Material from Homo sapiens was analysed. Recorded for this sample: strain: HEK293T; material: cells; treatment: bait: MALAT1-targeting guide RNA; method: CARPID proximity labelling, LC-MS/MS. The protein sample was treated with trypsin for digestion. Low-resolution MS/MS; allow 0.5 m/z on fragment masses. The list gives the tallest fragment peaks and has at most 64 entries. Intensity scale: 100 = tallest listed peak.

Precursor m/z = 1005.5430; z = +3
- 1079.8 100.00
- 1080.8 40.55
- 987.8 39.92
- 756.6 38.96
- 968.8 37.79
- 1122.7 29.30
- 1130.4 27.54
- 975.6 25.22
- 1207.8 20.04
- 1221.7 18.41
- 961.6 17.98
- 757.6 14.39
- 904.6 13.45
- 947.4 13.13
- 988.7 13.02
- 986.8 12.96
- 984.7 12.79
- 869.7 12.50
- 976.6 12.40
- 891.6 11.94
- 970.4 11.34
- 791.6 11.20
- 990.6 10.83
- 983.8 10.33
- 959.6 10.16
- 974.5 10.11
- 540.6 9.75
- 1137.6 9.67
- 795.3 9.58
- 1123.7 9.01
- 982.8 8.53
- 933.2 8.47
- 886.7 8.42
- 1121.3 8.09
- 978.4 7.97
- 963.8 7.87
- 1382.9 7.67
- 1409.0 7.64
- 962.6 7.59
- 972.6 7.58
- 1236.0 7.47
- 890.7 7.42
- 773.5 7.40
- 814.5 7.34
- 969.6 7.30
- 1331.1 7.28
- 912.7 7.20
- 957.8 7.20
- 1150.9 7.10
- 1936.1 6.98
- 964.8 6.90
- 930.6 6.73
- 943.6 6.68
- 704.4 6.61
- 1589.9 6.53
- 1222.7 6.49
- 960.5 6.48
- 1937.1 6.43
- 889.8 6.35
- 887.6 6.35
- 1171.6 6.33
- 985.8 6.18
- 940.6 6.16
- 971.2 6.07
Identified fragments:
1079.8 y10
1080.8 y10 isotope
756.6 y7
968.8 b18++
1122.7 b9
1130.4 b21++
975.6 b8
1207.8 y12
1221.7 b10
757.6 y7 isotope
904.6 b7
947.4 y19++
869.7 y8
976.6 b8 isotope
791.6 b6
959.6 b18-H2O++
540.6 y10++
1123.7 b9 isotope
982.8 y9
933.2 b17++
1121.3 b21-H2O++
773.5 b6-H2O
1150.9 y11
1936.1 b18
1589.9 b14-H2O
1222.7 b10 isotope
1937.1 b18 isotope
Top hit: EQYEQILAFVQ[+0.9840]GTVAEGAPIIPISAQLK (fair)